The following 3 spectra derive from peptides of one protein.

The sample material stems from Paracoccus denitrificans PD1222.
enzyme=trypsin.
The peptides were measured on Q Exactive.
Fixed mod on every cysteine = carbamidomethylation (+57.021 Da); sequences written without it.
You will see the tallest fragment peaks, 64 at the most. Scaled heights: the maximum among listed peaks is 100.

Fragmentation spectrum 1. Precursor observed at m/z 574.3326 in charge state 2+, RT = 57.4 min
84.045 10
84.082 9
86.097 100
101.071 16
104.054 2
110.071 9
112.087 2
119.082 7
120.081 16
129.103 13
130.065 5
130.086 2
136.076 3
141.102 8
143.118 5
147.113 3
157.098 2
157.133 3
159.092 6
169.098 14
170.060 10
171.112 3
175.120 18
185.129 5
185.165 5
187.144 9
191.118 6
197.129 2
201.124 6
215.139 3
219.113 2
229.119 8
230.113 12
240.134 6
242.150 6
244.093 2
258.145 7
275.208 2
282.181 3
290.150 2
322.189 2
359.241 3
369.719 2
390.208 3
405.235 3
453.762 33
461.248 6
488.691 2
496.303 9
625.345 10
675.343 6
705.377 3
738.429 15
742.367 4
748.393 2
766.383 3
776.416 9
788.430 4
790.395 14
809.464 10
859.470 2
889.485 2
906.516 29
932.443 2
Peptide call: AGLPALEHALR (99%)
Annotation:
- E-H2O immonium, 84.045
- L/I immonium, 86.097
- a2, 101.071
- H immonium, 110.071
- R-NH3 immonium, 112.087
- internal PA-CO, 141.102
- internal GL-CO, 143.118
- internal AL-CO, 157.133
- internal PA, 169.098
- internal GL, 171.112
- y1, 175.120
- internal AL, 185.129
- b3, 242.150
- internal LPA, 282.181
- internal HAL, 322.189
- y3, 359.241
- y6 2+, 369.719
- y7 2+, 405.235
- y8 2+, 453.762
- y4, 496.303
- y5, 625.345
- y6, 738.429
- y7, 809.464
- y8-NH3, 889.485
- y8, 906.516

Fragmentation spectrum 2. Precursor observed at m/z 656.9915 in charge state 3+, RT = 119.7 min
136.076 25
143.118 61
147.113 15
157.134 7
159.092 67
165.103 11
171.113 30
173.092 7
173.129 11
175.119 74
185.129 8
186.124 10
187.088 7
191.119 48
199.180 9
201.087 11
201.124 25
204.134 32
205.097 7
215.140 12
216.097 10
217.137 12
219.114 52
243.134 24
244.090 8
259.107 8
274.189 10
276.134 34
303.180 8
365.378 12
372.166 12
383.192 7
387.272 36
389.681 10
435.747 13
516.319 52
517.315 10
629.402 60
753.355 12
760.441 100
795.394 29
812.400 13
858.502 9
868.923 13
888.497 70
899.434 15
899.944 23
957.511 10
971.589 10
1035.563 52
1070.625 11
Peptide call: FAESQGWQFQMLELVR (99%)
Annotation:
- W immonium, 159.092
- internal AE-CO, 173.092
- y1, 175.119
- a2, 191.119
- internal AE, 201.087
- internal LE-CO, 215.140
- internal SQ, 216.097
- b2, 219.114
- internal LE, 243.134
- y2, 274.189
- internal QF, 276.134
- internal QGW, 372.166
- y3, 387.272
- y7-H2O 2+, 435.747
- y4, 516.319
- y5, 629.402
- y6, 760.441
- y7, 888.497
- y8, 1035.563

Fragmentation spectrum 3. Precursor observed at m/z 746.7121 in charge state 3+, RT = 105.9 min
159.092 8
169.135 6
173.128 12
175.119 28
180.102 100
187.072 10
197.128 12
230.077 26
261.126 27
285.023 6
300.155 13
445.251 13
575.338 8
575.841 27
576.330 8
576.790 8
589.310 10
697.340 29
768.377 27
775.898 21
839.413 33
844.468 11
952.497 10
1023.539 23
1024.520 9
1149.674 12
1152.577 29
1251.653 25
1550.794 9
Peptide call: IM[+15.9949]QGEIGEIVEALAAHDQAAR (99%)
Annotation:
- y1, 175.119
- internal GE, 187.072
- b2-CH4SO, 197.128
- b2, 261.126
- internal GEI, 300.155
- y4, 445.251
- y11 2+, 576.790
- y6, 697.340
- y7, 768.377
- y15 2+, 775.898
- y8, 839.413
- y9, 952.497
- y10, 1023.539
- y11, 1152.577
- y12, 1251.653
- y15, 1550.794

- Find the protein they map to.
  Peptide chain release factor 1 (prfA, A1B0G1).

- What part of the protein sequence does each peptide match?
  AGLPALEHALR (82-92), FAESQGWQFQMLELVR (133-148), IMQGEIGEIVEALAAHDQAAR (325-345).

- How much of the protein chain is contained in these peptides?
  They account for 48 of the protein's 351 residues (14%).